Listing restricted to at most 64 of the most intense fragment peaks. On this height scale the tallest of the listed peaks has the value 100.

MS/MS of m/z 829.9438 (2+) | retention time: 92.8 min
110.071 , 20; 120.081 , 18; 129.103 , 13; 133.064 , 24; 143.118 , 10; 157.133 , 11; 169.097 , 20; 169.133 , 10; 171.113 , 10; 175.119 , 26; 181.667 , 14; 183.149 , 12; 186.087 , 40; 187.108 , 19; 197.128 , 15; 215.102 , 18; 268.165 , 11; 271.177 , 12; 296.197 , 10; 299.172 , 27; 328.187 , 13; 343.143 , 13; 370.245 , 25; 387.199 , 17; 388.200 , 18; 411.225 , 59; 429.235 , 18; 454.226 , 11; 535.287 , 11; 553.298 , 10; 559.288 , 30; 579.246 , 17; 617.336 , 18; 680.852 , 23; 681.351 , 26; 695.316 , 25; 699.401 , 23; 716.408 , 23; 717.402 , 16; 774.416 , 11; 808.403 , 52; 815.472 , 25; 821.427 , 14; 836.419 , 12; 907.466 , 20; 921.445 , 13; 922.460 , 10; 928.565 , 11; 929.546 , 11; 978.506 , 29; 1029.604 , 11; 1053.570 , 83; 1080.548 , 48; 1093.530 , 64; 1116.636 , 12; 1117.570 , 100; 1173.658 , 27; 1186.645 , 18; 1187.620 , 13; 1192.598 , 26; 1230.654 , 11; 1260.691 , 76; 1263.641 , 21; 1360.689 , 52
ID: DVLTLPVM[+15.9949]GTIEAGAR
Assignment confidence: very strong, 99%
Also possible: nothing close
Elemental formula: C71H123N19O24S | Share of listed intensity explained: 27% | Bond coverage: 7 of 15 | Taxon: Mycobacterium tuberculosis | Measured neutral mass: 1657.873 Da | Residues whose order the peaks leave open: D1-V2, P6-V7, G9-A15
Peak identities:
110.071 , 20 <?>; 120.081 , 18 <?>; 129.103 , 13 <?>; 133.064 , 24 <?>; 143.118 , 10 <?>; 157.133 , 11 <?>; 169.097 , 20 <?>; 169.133 , 10 <?>; 171.113 , 10 <?>; 175.119 , 26 <y1>; 181.667 , 14 <?>; 183.149 , 12 <?>; 186.087 , 40 <?>; 187.108 , 19 <a2>; 197.128 , 15 <?>; 215.102 , 18 <b2>; 268.165 , 11 <?>; 271.177 , 12 <?>; 296.197 , 10 <?>; 299.172 , 27 <?>; 328.187 , 13 <b3>; 343.143 , 13 <?>; 370.245 , 25 <?>; 387.199 , 17 <?>; 388.200 , 18 <?>; 411.225 , 59 <b4-H2O>; 429.235 , 18 <b4>; 454.226 , 11 <?>; 535.287 , 11 <?>; 553.298 , 10 <?>; 559.288 , 30 <y11++>; 579.246 , 17 <?>; 617.336 , 18 <?>; 680.852 , 23 <?>; 681.351 , 26 <?>; 695.316 , 25 <?>; 699.401 , 23 <?>; 716.408 , 23 <?>; 717.402 , 16 <?>; 774.416 , 11 <y8>; 808.403 , 52 <?>; 815.472 , 25 <?>; 821.427 , 14 <precursor-NH3++>; 836.419 , 12 <?>; 907.466 , 20 <?>; 921.445 , 13 <y9>; 922.460 , 10 <?>; 928.565 , 11 <?>; 929.546 , 11 <?>; 978.506 , 29 <?>; 1029.604 , 11 <?>; 1053.570 , 83 <y11-CH4SO>; 1080.548 , 48 <?>; 1093.530 , 64 <?>; 1116.636 , 12 <?>; 1117.570 , 100 <y11>; 1173.658 , 27 <?>; 1186.645 , 18 <?>; 1187.620 , 13 <?>; 1192.598 , 26 <?>; 1230.654 , 11 <y12>; 1260.691 , 76 <?>; 1263.641 , 21 <?>; 1360.689 , 52 <?>
Apparently also in the isolation window: GLAGVSGSTLVVNLAGSR/2 at m/z 829.47, with b2 171.113, b4 299.172, y6 617.336, y7 716.408, y8 815.472, y9 928.565, y10 1029.604, y11 1116.636, y12 1173.658, y13 1260.691

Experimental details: Species of origin: Mycobacterium tuberculosis H37Rv. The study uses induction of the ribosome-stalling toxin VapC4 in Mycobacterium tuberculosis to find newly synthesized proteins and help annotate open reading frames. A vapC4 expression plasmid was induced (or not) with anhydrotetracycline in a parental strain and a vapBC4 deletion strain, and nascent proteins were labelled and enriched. For digestion, trypsin was used. The peptides were measured on Orbitrap Eclipse.